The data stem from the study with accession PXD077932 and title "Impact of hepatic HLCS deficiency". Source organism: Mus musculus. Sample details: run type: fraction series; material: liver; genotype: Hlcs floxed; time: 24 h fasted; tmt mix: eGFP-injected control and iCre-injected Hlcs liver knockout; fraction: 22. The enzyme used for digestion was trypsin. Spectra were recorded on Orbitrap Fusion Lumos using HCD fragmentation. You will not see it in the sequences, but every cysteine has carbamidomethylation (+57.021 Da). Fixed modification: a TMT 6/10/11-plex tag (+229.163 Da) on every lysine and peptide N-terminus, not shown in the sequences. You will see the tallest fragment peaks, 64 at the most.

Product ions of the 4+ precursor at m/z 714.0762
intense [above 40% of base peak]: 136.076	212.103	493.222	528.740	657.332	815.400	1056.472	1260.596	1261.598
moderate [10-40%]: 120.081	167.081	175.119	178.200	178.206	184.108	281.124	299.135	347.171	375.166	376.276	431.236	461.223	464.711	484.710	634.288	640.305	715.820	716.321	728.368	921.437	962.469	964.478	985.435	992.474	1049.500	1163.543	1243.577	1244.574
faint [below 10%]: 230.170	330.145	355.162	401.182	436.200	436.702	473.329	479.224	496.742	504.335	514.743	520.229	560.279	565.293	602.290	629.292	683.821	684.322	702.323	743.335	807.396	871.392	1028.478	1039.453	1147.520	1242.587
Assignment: M(ox)HDNQGGAPNYYPNSFSAPEQQR [fairly high] or MH(ox)DNQGGAPNYYPNSFSAPEQQR [very low]
The doubt is over which residue is modified.
Modifications: oxidation on M1 | Calculated monoisotopic mass: 2852.2775 Da | Error: -0.6 ppm | Explained intensity: 85% | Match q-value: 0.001 | Organism: Mus musculus | Residues whose order the peaks leave open: M1-D3, P9-N10
Fragment assignments, assuming the first:
mz,ion
120.081,imm(F)
136.076,imm(Y)
175.119,y1
184.108,int(PN-CO)
212.103,int(PN)
230.170,tag ion
281.124,int(PNS-H2O)
299.135,int(PNS)
355.162,int(PEQ)
375.166,int(PNY)
431.236,y3
436.200,b5^2
464.711,b6^2
484.710,b7-NH3^2
493.222,b7^2
520.229,b8-NH3^2
528.740,b8^2
560.279,y4
565.293,b3-CH4SO
629.292,b3
634.288,b10^2
640.305,y5-NH3
657.332,y5
715.820,b11^2
716.321,b11^2+i
728.368,y6
743.335,b4
807.396,b5-CH4SO
815.400,y7
871.392,b5
921.437,b7-CH4SO
962.469,y8
985.435,b7
992.474,b8-CH4SO
1028.478,a8
1039.453,b8-NH3
1049.500,y9
1056.472,b8
1147.520,b19^2
1163.543,y10
1242.587,y11-H2O
1243.577,y11-NH3
1244.574,y11-NH3+i
1260.596,y11
1261.598,y11+i